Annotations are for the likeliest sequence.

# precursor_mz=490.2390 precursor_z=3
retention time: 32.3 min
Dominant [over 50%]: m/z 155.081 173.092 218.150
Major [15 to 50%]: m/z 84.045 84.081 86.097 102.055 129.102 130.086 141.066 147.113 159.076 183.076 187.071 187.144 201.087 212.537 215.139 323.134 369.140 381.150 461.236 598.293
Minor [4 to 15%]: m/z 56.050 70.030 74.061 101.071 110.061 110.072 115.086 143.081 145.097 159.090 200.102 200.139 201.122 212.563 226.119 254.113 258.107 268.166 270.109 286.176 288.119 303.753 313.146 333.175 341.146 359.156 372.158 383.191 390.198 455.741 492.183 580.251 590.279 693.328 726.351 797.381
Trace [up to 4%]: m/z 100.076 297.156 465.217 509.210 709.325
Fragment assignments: 74.061 [y(1)²⁺] | 84.045 [E-H2O immonium] | 84.081 [K-NH3 immonium] | 86.097 [L/I immonium] | 101.071 [Q immonium] | 102.055 [a(1)] | 110.072 [H immonium] | 115.086 [internal AA-CO] | 129.102 [y(1)-H2O] | 130.086 [y(1)-NH3] | 143.081 [internal AA] | 147.113 [y(1)] | 159.076 [internal AD-CO] | 173.092 [a(2)] | 183.076 [b(2)-H2O] | 187.071 [internal AD] | 187.144 [internal TL-CO] | 200.102 [internal AQ] | 200.139 [y(2)-H2O] | 201.087 [b(2)] | 201.122 [y(2)-NH3] | 215.139 [internal TL] | 218.150 [y(2)] | 254.113 [b(3)-H2O] | 258.107 [internal AAD] | 268.166 [internal ATL-H2O] | 270.109 [internal DAT-H2O] | 286.176 [internal ATL] | 288.119 [internal DAT] | 333.175 [y(3)] | 359.156 [internal ADAT] | 369.140 [b(4)-H2O] | 381.150 [internal HGAD] | 390.198 [y(8)-H2O²⁺] | 455.741 [y(9)²⁺] | 461.236 [y(5)] | 598.293 [y(6)] | 709.325 [y(7)-NH3] | 726.351 [y(7)] | 797.381 [y(8)]
Peptide matches:
* EAADATLAQHGADAK	99%
PTMs: none
Formula: C60H97N19O24
Precursor error: -0.1 ppm
Explained intensity: 75%
Cleavages seen: 9 of 14
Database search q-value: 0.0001
From protein: Exopolysaccharide export protein/domain GumC/Wzc1 (GumC) (R53137_KAKDMLNK_00104, A0ABN9YNG7)

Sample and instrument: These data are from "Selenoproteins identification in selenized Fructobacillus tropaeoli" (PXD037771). Sampled organism(s): Fructobacillus tropaeoli. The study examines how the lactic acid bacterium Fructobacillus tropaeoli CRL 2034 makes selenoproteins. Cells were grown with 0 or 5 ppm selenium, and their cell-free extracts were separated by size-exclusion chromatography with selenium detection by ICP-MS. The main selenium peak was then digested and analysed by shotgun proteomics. The sample: strain: CRL 2034; material: cell-free extract; medium: MRSf; time: 24 h growth; extract: size-exclusion chromatography selenium peak fraction, trypsin digest. Proteolysis: trypsin. Acquisition: HCD on Q Exactive HF.